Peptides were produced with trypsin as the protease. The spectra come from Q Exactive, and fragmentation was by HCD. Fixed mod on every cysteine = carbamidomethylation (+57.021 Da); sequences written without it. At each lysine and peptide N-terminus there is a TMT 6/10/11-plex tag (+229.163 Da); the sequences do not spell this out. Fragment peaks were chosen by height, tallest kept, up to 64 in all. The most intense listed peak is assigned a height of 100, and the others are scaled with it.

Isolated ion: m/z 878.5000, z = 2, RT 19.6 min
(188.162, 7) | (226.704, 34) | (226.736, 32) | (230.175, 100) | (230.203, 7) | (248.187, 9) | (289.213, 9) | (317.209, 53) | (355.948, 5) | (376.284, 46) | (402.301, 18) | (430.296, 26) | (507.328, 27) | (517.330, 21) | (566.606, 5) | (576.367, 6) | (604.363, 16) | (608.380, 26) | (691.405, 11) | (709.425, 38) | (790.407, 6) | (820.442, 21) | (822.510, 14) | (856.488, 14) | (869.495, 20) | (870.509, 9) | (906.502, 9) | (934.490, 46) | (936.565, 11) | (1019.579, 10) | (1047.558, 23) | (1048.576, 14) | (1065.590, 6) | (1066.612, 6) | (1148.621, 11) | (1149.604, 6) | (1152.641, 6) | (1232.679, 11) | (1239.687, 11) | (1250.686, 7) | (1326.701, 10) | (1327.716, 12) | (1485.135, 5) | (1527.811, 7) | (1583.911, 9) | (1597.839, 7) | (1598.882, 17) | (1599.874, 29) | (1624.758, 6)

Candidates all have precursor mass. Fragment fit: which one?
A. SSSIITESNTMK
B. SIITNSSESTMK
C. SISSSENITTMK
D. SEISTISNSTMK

SISSSENITTMK, option C. b and y ion matches: 7 for A, 7 for B, 19 for C and 5 for D.

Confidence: 99%
Annotation: 230.175 whole tag; 289.213 a1; 317.209 b1; 376.284 y1; 402.301 a2; 430.296 b2; 507.328 y2; 517.330 b3; 576.367 a4; 604.363 b4; 608.380 y3; 691.405 b5; 709.425 y4; 820.442 b6; 822.510 y5; 869.495 precursor-H2O²⁺; 906.502 a7; 934.490 b7; 936.565 y6; 1019.579 a8; 1047.558 b8; 1048.576 y7-NH3; 1065.590 y7; 1148.621 b9; 1152.641 y8; 1239.687 y9; 1326.701 y10; 1327.716 y10 13C